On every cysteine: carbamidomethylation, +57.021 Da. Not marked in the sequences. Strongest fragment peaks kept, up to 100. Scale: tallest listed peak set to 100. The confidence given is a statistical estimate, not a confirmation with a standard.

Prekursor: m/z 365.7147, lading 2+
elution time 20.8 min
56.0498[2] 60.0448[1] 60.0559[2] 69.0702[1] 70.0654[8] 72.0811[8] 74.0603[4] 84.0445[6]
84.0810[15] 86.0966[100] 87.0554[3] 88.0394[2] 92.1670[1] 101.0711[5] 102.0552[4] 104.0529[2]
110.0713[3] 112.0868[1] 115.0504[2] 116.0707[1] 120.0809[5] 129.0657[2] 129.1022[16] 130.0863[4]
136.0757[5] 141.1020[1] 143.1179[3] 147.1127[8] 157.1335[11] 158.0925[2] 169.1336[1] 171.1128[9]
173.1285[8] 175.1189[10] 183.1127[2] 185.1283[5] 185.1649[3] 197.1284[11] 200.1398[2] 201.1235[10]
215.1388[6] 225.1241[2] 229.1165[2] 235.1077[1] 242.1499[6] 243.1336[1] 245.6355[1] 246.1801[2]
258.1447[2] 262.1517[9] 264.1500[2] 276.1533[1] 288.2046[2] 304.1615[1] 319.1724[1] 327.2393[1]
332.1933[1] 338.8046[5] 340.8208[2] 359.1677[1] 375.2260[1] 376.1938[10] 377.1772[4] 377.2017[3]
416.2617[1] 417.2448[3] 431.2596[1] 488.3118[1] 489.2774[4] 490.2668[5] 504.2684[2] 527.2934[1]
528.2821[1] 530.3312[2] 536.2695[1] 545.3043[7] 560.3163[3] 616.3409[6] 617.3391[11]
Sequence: LGALGGSR
Confidence in the match: 0.99
Modified residues: none; Formula: C30H55N11O10; Error: +2.1 ppm; Share of listed intensity explained: 49%; Bonds covered: 7 of 7; Protein: Regulator of microtubule dynamics protein 3 (Rmdn3, Q3UJU9); Residues: 4-11; Residues the ladder does not order: none
Annotation:
imm. L/I 86.0966
internal AL-CO 157.1335
y_7 617.3391
y_1 175.1189
y_4 376.1938
y_2 262.1517
b_2 171.1128
b_3 242.1499
internal AL 185.1283
internal GA-CO 101.0711
y_5 489.2774
y_6 560.3163
a_2 143.1179
internal GG-CO 87.0554
internal GA 129.0657
y_1-NH3 158.0925
internal GG 115.0504
y_3 319.1724
imm. R-NH3 112.0868
imm. S 60.0448
y_4-NH3 359.1677

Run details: Source species: Mus musculus. Sample details: material: brain tryptic digest; dose: 100 ng peptide injected. The protein sample was treated with trypsin for digestion. Instrument used: Q Exactive. Fragmentation used: HCD.